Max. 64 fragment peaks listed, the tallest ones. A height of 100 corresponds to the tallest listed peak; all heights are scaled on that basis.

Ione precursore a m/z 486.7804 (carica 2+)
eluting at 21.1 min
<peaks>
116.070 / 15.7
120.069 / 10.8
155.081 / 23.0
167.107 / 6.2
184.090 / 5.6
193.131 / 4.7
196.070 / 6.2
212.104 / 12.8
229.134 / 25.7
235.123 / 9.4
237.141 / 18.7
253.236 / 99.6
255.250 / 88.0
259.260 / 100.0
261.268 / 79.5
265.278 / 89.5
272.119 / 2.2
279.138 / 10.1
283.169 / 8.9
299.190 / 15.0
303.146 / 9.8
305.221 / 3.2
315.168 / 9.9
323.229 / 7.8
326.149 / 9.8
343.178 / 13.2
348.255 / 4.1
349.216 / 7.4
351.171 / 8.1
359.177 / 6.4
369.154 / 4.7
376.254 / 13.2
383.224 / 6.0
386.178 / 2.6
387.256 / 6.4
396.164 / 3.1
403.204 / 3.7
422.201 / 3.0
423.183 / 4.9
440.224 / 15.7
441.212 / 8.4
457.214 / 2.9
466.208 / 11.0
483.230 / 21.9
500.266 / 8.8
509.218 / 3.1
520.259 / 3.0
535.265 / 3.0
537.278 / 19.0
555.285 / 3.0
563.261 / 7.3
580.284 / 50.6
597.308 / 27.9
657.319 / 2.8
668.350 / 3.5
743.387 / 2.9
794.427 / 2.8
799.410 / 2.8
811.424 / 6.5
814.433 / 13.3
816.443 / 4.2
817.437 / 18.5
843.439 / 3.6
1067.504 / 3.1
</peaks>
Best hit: [+304.2071]-APPGGNR - 90%
Modifications: a TMTpro tag on the N-terminus | Monoisotopic mass: 971.5473 Da | Explained intensity: 13% | Bond coverage: 3 of 6 | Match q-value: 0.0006 | Taxon: Cricetulus griseus | Precursor neutral mass: 971.546 Da
Peak annotations: {"580.28": "y6-NH3", "597.31": "y6", "483.23": "y5-NH3", "376.25": "b1", "500.27": "y5", "348.26": "a1", "403.20": "y4", "386.18": "y4-NH3"}

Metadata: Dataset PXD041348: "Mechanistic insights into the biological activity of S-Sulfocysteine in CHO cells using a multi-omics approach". Source species: Cricetulus griseus. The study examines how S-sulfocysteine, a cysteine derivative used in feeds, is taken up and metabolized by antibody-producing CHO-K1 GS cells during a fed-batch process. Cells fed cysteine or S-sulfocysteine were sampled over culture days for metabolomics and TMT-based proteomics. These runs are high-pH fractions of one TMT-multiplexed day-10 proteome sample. Digestion of the proteins employed trypsin. The measurements were made on timsTOF Pro.